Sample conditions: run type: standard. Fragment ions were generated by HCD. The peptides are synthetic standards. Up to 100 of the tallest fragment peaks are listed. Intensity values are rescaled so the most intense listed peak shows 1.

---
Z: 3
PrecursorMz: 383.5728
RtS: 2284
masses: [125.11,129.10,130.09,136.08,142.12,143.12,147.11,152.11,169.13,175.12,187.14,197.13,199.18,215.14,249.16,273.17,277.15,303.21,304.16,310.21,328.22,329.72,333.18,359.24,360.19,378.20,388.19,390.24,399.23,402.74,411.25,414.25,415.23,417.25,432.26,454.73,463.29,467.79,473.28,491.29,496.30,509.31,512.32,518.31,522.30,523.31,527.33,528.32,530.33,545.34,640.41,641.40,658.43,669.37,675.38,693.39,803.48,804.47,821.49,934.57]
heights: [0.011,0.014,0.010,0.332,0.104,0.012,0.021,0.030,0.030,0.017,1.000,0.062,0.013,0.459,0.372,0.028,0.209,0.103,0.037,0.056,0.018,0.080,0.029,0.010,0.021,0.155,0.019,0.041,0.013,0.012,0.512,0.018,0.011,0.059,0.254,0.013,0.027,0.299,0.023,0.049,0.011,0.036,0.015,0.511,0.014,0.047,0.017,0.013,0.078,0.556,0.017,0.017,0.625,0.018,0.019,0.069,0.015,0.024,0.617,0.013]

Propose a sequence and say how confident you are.
ITLYLIERK
Match probability: 99%
Alternatives: -

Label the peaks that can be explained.
- 147.11: y1
- 303.21: y2
- 152.11: y2 2+
- 432.26: y3
- 545.34: y4
- 273.17: y4 2+
- 658.43: y5
- 329.72: y5 2+
- 821.49: y6
- 411.25: y6 2+
- 934.57: y7
- 467.79: y7 2+
- 518.31: y8 2+
- 215.14: b2
- 328.22: b3
- 491.29: b4
- 129.10: y1-H2O
- 130.09: y1-NH3
- 414.25: y3-H2O
- 415.23: y3-NH3
- 527.33: y4-H2O
- 528.32: y4-NH3
- 640.41: y5-H2O
- 641.40: y5-NH3
- 803.48: y6-H2O
- 804.47: y6-NH3
- 402.74: y6-NH3 2+
- 509.31: y8-H2O 2+
- 197.13: b2-H2O
- 310.21: b3-H2O
- 473.28: b4-H2O
- 187.14: a2
- 463.29: a4
- 249.16: internal-LY-CO
- 277.15: internal-LY
- 360.19: internal-TLY-H2O
- 378.20: internal-TLY
- 390.24: internal-LYL
- 399.23: internal-IER
- 512.32: internal-LIER
- 136.08: immonium Y

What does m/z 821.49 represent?
m/z: 821.49 | Ion: y6 | Description: the last 6 residues (YLIERK), charge 1+